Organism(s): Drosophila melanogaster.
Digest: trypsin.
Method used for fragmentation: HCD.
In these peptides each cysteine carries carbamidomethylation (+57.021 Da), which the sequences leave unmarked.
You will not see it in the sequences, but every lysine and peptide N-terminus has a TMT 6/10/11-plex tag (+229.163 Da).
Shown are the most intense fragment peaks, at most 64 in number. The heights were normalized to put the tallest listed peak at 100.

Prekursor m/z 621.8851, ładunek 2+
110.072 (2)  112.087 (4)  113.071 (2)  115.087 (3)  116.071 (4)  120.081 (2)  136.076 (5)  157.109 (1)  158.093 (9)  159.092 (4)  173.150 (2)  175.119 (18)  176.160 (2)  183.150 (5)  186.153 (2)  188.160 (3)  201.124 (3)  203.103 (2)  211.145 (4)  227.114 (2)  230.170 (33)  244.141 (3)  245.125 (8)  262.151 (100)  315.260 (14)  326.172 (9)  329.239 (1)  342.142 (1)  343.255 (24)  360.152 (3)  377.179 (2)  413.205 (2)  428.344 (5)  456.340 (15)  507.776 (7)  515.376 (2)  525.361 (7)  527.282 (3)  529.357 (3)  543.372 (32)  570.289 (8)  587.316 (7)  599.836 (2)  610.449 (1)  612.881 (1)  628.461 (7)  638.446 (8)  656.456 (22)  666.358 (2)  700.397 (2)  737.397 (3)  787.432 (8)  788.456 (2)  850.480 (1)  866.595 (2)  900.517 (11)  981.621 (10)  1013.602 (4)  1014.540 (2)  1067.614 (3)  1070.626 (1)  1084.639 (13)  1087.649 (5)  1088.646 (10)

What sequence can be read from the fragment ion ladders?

Precursor record: m/z 621.8851 | charge 2+ | neutral mass 1241.756 Da.

y ladder (C-terminus first), start = water + proton (19.018):
y1 175.119: +156.101 = R
y2 262.151: +87.032 = S
y3 377.179: +115.028 = D
y5 587.316: +210.137 = perhaps L/I + P (order unknown)
y6 700.397: +113.081 = L/I
y7 787.432: +87.035 = S
y8 900.517: +113.085 = L/I
Beyond the last y ion, up to the whole peptide (MH+): 342.25 = L/I with the terminal +229.16

b ions in order from the N-terminus, measured from a proton (1.007):
b1 343.255: +342.248 = L/I with the terminal +229.16
b2 456.340: +113.085 = L/I
b3 543.372: +87.032 = S
b4 656.456: +113.084 = L/I
b6 866.595: +210.139 = perhaps L/I + P (order unknown)
b7 981.621: +115.026 = D
Delta mass, final b ion to full peptide (MH+ minus water): 243.13 = perhaps R + S (order unknown)

That gives LLSL[gap 210.139]DSR; these steps do not settle the rest. Each L may be isoleucine.

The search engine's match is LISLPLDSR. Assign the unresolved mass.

The gap of 210.139 is PL, calculated 210.137.
The whole peptide comes to 1241.755 Da, against 1241.756 measured.

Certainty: secure, 99%
Peak annotations:
y2	262.151
tag ion	230.170
b3	543.372
b1	343.255
b4	656.456
y1	175.119
b2	456.340
a1	315.260
y8	900.517
b7	981.621
y1-NH3	158.093
internal PLD	326.172
y7	787.432
y5-NH3	570.289
y2-NH3	245.125
b4-H2O	638.446
b3-H2O	525.361
a4	628.461
y5	587.316
internal LP-CO	183.150
a2	428.344
imm(R-NH3)	112.087
internal LP	211.145
y2-H2O	244.141
y3-NH3	360.152
internal IS	201.124
y3	377.179
y6	700.397
a3	515.376
b6	866.595
internal PLDS	413.205
y1-H2O	157.109
precursor-H2O++	612.881